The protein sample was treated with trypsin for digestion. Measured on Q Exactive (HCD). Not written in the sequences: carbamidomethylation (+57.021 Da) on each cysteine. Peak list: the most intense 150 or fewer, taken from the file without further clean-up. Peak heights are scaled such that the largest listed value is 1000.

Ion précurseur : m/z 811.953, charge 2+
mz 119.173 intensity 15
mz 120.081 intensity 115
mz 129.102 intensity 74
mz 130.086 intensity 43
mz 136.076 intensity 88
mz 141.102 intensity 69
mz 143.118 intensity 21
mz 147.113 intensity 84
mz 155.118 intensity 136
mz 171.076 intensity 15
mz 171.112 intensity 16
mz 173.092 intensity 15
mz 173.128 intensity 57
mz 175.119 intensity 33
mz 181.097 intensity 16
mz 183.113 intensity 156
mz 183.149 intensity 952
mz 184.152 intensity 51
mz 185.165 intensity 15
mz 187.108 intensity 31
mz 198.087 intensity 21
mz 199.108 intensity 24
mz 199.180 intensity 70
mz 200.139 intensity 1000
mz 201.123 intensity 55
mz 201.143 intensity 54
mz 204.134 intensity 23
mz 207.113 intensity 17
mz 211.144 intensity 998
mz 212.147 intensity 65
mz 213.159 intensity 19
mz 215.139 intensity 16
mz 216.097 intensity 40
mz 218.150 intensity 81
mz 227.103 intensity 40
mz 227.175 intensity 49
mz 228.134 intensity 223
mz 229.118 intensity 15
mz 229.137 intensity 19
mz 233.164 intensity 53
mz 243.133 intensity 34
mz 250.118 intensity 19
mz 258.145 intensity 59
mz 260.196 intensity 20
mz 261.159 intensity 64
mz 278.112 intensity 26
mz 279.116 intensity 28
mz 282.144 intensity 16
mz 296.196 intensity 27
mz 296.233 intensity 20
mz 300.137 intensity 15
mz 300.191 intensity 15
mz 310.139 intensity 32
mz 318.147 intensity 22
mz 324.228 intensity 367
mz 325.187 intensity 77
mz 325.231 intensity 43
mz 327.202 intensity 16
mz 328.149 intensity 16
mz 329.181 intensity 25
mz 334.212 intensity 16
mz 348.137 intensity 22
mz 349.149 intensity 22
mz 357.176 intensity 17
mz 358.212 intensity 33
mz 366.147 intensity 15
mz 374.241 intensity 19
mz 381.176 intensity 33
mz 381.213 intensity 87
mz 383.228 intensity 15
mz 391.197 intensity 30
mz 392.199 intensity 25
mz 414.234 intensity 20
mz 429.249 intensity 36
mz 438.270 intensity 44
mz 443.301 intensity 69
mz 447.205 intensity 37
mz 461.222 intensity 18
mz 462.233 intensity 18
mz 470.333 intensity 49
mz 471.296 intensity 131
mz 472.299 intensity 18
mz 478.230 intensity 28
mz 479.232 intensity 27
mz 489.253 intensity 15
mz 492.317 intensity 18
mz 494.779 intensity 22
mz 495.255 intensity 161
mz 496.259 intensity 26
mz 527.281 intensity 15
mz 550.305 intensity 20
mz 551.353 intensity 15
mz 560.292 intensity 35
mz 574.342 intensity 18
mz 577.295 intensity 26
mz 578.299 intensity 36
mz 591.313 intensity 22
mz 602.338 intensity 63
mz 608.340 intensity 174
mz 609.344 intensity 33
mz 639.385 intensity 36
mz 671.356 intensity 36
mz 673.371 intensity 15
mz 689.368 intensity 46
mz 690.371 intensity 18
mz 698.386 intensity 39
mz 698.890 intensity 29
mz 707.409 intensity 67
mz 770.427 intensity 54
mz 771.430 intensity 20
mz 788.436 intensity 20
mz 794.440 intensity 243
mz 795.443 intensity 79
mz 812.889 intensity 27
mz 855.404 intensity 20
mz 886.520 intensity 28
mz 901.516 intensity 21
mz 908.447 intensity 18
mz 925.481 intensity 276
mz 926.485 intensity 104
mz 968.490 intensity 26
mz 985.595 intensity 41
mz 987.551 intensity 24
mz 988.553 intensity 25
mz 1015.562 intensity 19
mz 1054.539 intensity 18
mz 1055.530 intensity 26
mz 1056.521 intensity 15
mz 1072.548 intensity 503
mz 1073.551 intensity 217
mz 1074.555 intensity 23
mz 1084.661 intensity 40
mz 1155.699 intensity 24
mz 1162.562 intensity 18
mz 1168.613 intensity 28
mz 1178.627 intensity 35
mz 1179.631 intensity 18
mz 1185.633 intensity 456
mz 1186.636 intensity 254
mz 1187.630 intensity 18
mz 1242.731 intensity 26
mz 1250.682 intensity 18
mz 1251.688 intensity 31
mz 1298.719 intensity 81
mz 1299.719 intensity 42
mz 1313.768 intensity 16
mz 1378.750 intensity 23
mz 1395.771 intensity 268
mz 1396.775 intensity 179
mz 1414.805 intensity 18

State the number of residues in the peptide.
Its length is 14 residues.

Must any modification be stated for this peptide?
No, none.

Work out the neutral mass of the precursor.
Taking the proton mass 1.00728 off the m/z and then multiplying by 2 gives 1621.891 Da.

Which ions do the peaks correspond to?
200.139	a2
211.144	internal IP
183.149	internal IP-CO
1072.548	y9
1185.633	y10
324.228	internal IPI
925.481	y8
1395.771	y12
1186.636	y10 iso1
794.440	y7
228.134	b2
1073.551	y9 iso1
1396.775	y12 iso1
608.340	y5
495.255	y4
471.296	internal PIIF
120.081	imm. F
926.485	y8 iso1
136.076	imm. Y
381.213	y3
147.113	y1
1298.719	y11
218.150	y2
795.443	y7 iso1
325.187	b3
129.102	y1-H2O
199.180	internal II-CO
707.409	y6
212.147	internal IP iso1
261.159	internal IF
602.338	internal PIIFM
201.123	y2-NH3
201.143	a2 iso1
233.164	internal IF-CO
184.152	internal IP-CO iso1
227.175	internal II
689.368	internal PIIFMS
438.270	b4
325.231	internal IPI iso1
130.086	y1-NH3
1299.719	y11 iso1
698.386	y12^2+
609.344	y5 iso1
187.108	internal SV
391.197	internal LNY
698.890	y12^2+ iso1
1168.613	y10-NH3
478.230	y4-NH3
279.116	internal FM
479.232	internal IFMS
278.112	internal NY
1055.530	y9-NH3
496.259	y4 iso1
392.199	internal IFM
1074.555	y9 iso2
1378.750	y12-NH3
591.313	y5-NH3
348.137	internal FMS-H2O
318.147	internal MSV
349.149	internal NYA
414.234	internal SVLN
374.241	internal IIF
1015.562	b9
229.137	b2 iso1
213.159	internal VL
250.118	internal NY-CO
1187.630	y10 iso2
472.299	internal PIIF iso1
690.371	internal PIIFMS iso1
1054.539	y9-H2O
908.447	y8-NH3
462.233	internal LNYA
327.202	internal VLN
551.353	b5
185.165	internal VL-CO
300.137	internal MSV-H2O
300.191	internal SVL
366.147	internal FMS

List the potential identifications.
1. NIPIIFMSVLNYAK, 99%